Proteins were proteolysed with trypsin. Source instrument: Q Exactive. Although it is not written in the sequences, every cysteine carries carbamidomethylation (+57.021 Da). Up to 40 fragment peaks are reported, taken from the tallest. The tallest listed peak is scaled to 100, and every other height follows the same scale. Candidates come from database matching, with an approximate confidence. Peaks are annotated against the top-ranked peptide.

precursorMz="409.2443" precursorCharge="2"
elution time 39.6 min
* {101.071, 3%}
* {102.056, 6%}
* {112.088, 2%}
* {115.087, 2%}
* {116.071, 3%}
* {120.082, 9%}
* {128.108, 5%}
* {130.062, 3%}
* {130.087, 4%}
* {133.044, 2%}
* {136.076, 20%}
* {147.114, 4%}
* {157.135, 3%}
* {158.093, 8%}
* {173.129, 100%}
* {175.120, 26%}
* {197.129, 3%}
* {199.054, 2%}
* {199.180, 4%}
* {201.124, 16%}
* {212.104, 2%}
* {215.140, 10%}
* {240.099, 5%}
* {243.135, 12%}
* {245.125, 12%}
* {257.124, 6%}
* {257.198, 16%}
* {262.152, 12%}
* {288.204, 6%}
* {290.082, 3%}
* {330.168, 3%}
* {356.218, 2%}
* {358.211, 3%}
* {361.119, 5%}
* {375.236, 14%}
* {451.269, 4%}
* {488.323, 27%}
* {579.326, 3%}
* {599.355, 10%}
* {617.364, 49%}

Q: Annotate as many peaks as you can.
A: 173.129 [a(2)], 617.364 [y(5)], 488.323 [y(4)], 175.120 [y(1)], 201.124 [b(2)], 375.236 [y(3)], 245.125 [y(2)-NH3], 243.135 [int. LE], 262.152 [y(2)], 599.355 [y(5)-H2O], 215.140 [int. LE-CO], 158.093 [y(1)-NH3], 102.056 [immonium E], 358.211 [y(3)-NH3], 330.168 [b(3)], 112.088 [immonium R-NH3], 356.218 [int. LEL]

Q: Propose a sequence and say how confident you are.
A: SLELISR [probable]

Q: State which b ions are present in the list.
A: b2 and b3.

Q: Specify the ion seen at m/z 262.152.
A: The signal at m/z 262.152 corresponds to y(2), namely the last 2 residues (SR), charge 1+.

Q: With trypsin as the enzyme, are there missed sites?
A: No, none.

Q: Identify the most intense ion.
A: That peak, m/z 173.129, is a(2): the first 2 residues (SL), charge 1+, minus CO.